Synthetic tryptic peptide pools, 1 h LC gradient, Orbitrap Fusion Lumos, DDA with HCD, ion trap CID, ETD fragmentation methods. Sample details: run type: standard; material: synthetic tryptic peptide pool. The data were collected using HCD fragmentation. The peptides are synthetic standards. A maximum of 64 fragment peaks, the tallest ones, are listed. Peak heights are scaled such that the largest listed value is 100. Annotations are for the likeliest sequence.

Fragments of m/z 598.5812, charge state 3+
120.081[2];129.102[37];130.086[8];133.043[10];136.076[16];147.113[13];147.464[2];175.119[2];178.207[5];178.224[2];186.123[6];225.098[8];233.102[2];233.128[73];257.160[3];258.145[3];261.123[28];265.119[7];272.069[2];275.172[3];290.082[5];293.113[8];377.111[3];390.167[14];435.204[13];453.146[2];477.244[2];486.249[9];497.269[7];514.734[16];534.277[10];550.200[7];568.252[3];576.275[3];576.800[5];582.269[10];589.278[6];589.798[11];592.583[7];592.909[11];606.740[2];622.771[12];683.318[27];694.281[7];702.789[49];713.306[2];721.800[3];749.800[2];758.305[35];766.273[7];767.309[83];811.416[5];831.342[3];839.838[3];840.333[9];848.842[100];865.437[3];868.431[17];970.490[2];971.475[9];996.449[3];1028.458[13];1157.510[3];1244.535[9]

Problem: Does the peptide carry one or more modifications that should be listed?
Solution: Yep: carbamidomethylation on C4, carbamidomethylation on C7 and carbamidomethylation on C12.

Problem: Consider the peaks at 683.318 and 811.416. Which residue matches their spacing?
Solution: Difference 128.098, in line with lysine (K) (residue mass 128.095).

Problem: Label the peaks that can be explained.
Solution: 147.113 -> y1 +K, 275.172 -> y2 +Q, 435.204 -> y3 +C(cam), 582.269 -> y4 +F, 683.318 -> y5 +T, 811.416 -> y6 +K, 868.431 -> y7 +G, 1028.458 -> y8 +C(cam), 514.734 -> y8^2+, 1157.510 -> y9 +E, 1244.535 -> y10 +S, 622.771 -> y10^2+, 702.789 -> y11^2+ +C(cam), 767.309 -> y12^2+ +E, 848.842 -> y13^2+ +Y, 261.123 -> b2 +PY, 390.167 -> b3 +E, 550.200 -> b4 +C(cam), 766.273 -> b6 +SE, 606.740 -> b10^2+, 129.102 -> y1-H2O, 130.086 -> y1-NH3, 257.160 -> y2-H2O, 258.145 -> y2-NH3, 694.281 -> y11-NH3^2+, 758.305 -> y12-H2O^2+, 839.838 -> y13-H2O^2+, 840.333 -> y13-NH3^2+, 233.128 -> a2, 592.583 -> precursor-H2O^3+, 592.909 -> precursor-NH3^3+, 186.123 -> int. GK, 265.119 -> int. YE-CO, 272.069 -> int. EC(cam)-H2O, 290.082 -> int. EC(cam), 293.113 -> int. YE, 377.111 -> int. EC(cam)S, 453.146 -> int. YEC(cam), 120.081 -> imm. F, 133.043 -> imm. C(cam), 136.076 -> imm. Y

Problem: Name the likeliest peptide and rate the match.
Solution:
#1 PYEC(cam)SEC(cam)GKTFC(cam)QK - firm

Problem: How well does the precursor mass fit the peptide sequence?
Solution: From the calculated m/z, 598.5812, an error of -0.1 ppm follows.

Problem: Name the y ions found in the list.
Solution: y1, y2, y3, y4, y5, y6, y7, y8, y9, y10, y11, y12 and y13.

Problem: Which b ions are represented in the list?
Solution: b2, b3, b4, b6 and b10.

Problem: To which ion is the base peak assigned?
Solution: The peak at m/z 848.842 is assigned to y13^2+, which represents the last 13 residues (YECSECGKTFCQK), charge 2+.